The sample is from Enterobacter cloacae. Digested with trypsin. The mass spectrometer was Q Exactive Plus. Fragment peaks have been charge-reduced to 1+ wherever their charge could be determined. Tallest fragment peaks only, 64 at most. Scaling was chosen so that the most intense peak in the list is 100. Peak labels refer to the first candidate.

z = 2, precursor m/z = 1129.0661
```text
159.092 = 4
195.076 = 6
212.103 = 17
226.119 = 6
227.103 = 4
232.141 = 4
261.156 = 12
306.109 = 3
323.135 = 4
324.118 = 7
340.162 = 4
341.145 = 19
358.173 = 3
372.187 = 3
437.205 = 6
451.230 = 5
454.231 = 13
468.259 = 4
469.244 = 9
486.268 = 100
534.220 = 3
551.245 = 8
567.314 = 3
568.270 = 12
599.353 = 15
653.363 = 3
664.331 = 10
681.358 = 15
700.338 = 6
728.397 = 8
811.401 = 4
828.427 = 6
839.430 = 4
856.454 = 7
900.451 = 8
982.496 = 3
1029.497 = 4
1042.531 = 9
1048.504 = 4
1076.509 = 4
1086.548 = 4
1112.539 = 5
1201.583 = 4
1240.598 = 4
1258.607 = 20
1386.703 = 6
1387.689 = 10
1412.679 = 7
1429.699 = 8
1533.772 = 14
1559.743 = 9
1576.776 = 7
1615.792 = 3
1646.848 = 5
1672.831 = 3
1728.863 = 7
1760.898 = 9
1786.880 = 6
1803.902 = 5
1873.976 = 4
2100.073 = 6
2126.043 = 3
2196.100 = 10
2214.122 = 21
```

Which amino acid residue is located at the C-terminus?
That is lysine (K).

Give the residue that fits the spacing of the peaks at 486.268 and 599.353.
Taking the difference yields 113.085, in agreement with leucine or isoleucine (L/I), residue mass 113.084.

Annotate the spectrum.
261.156 (y_2 +NK), 486.268 (y_4 +PQ), 599.353 (y_5 +L), 728.397 (y_6 +E), 856.454 (y_7 +Q), 1042.531 (y_8 +W), 1258.607 (y_10 +ES), 1429.699 (y_11 +K[+43.0058]), 1576.776 (y_12 +F), 1803.902 (y_14 +NL), 212.103 (b_2 +NP), 341.145 (b_3 +E), 454.231 (b_4 +L), 568.270 (b_5 +N), 681.358 (b_6 +L), 828.427 (b_7 +F), 372.187 (y_3-NH3), 468.259 (y_4-H2O), 469.244 (y_4-NH3), 839.430 (y_7-NH3), 1112.539 (y_9-NH3), 1240.598 (y_10-H2O), 1412.679 (y_11-NH3), 1559.743 (y_12-NH3), 1672.831 (y_13-NH3), 1786.880 (y_14-NH3), 2126.043 (y_17-NH3), 195.076 (b_2-NH3), 323.135 (b_3-H2O), 324.118 (b_3-NH3), 437.205 (b_4-NH3), 551.245 (b_5-NH3), 664.331 (b_6-NH3), 811.401 (b_7-NH3), 982.496 (b_8-NH3), 653.363 (a_6), 226.119 (internal PQ), 227.103 (internal PE), 340.162 (internal PQN), 567.314 (internal PELNL), 159.092 (immonium W)

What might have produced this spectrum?
NPELNLFK[+43.0058]ESWQELPQNK (90%)

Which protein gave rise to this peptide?
Glucose-6-phosphate 1-dehydrogenase (zwf, A0A144H1I3), residues 354 to 371 (not unique: other genes encoding it, 1).

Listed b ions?
b2, b3, b4, b5, b6 and b7.

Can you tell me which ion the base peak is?
Peak at m/z 486.268, assigned y_4: the last 4 residues (PQNK), charge 1+.

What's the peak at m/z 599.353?
m/z 599.353 represents y_5, namely the last 5 residues (LPQNK), charge 1+.